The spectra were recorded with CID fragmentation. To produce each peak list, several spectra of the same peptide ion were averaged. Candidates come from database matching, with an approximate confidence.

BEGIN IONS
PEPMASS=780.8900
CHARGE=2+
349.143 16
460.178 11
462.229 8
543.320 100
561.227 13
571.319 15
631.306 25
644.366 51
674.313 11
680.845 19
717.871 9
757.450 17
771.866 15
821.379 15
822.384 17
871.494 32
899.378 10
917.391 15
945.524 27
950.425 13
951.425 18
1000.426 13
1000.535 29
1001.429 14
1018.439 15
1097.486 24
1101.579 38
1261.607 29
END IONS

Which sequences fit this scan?
  EAVC(+57.02)TENLTPWLK	almost certain

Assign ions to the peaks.
543.32 y4
644.37 y5 +T
757.45 y6 +L
871.49 y7 +N
1000.54 y8 +E
1101.58 y9 +T
1261.61 y10 +C(+57.02)
631.31 y10^2
680.85 y11^2 +V
460.18 b4
561.23 b5 +T
917.39 b8 +ENL
1018.44 b9 +T
899.38 b8-18
1000.43 b9-18
1097.49 b10-18
771.87 parent-18^2
1001.43 b9-18 iso1

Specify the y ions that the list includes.
y4, y5, y6, y7, y8, y9, y10 and y11.

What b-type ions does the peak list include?
b4, b5, b8 and b9.

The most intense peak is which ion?
The ion at m/z 543.320 is y4, corresponding to the last 4 residues (PWLK), charge 1+.